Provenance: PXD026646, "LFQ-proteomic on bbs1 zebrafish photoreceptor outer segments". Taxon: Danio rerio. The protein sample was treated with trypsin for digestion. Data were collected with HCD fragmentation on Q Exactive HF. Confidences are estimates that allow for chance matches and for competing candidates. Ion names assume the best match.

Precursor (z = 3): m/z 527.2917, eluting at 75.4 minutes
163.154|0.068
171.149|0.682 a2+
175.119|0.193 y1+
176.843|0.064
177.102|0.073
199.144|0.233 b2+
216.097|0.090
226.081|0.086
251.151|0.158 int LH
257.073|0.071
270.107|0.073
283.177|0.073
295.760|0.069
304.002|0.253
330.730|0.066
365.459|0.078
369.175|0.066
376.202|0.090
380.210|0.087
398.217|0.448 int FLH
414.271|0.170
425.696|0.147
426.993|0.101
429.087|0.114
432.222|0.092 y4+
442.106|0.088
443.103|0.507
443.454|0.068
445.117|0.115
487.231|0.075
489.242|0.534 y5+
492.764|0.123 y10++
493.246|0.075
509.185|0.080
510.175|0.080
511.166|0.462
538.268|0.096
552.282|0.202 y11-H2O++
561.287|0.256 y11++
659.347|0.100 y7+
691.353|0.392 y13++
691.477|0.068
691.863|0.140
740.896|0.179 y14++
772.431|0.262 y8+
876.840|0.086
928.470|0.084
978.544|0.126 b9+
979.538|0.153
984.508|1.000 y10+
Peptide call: VVFLHPDLGIGGAER
Confidence in the match: 99%
Molecular formula: C72H114N20O20
Error: +0.9 ppm
Cleavages seen: 10 of 14
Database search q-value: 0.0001
Protein: Alpha-1,3/1,6-mannosyltransferase ALG2 (alg2, F1QPS1)
Position in protein: 57-71
Species: Danio rerio